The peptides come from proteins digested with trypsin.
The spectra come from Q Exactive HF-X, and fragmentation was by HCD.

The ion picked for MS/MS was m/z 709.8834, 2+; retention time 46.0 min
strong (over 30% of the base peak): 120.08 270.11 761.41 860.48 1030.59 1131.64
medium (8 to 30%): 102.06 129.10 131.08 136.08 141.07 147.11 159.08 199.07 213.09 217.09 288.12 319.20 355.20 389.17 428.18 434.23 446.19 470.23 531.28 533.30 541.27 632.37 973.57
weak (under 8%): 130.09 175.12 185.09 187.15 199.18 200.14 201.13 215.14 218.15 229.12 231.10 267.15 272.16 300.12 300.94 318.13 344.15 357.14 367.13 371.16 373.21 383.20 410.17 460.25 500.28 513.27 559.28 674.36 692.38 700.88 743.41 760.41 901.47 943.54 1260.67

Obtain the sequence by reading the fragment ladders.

With a charge of 2+, the precursor at m/z 709.8834 amounts to 1417.752 Da as a neutral molecule.

y-ion ladder, read starting at the C-terminus, from H2O plus a proton (19.018):
y1 147.11: +128.09 = K
y2 218.15: +71.04 = A
y3 319.20: +101.05 = T
y4 434.23: +115.03 = D
y5 533.30: +99.07 = V
y6 632.37: +99.07 = V
y7 761.41: +129.04 = E
y8 860.48: +99.07 = V
y9 973.57: +113.09 = L/I
y10 1030.59: +57.02 = G
y11 1131.64: +101.05 = T
y12 1260.67: +129.03 = E
Subtracting the last y ion from MH+: 158.09 = a stretch that the mass alone does not identify

The b series goes from the N-terminus, and its starting value is a proton (1.007):
b2 159.08: +158.07 = perhaps A + S, or G + T (order unknown)
b3 288.12: +129.04 = E
b4 389.17: +101.05 = T
b5 446.19: +57.02 = G
b6 559.28: +113.09 = L/I

These steps get as far as <gap 158.07>ETGLVEVVDTAK, leaving the gaps open. L stands for leucine or isoleucine, which have the same mass.

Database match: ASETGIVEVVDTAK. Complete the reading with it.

- AS: calculated 158.069, observed 158.07
Calculated mass 1417.730 Da; observed 1417.752 Da.

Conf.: near certain
Peak assignments:
102.06: immonium E
129.10: y(1)-H2O
130.09: y(1)-NH3
131.08: a(2)
141.07: b(2)-H2O
147.11: y(1)
159.08: b(2)
199.07: int(SE-H2O)
200.14: y(2)-H2O
201.13: y(2)-NH3
213.09: int(ET-H2O)
217.09: int(SE)
218.15: y(2)
229.12: int(VE)
231.10: int(ET)
270.11: b(3)-H2O
272.16: int(TGI)
288.12: b(3)
300.12: int(SET-H2O)
318.13: int(SET)
319.20: y(3)
371.16: b(4)-H2O
389.17: b(4)
428.18: b(5)-H2O
434.23: y(4)
446.19: b(5)
531.28: a(6)
533.30: y(5)
541.27: b(6)-H2O
559.28: b(6)
632.37: y(6)
674.36: y(13)²⁺
700.88: precursor-H2O²⁺
743.41: y(7)-H2O
761.41: y(7)
860.48: y(8)
973.57: y(9)
1030.59: y(10)
1131.64: y(11)
1260.67: y(12)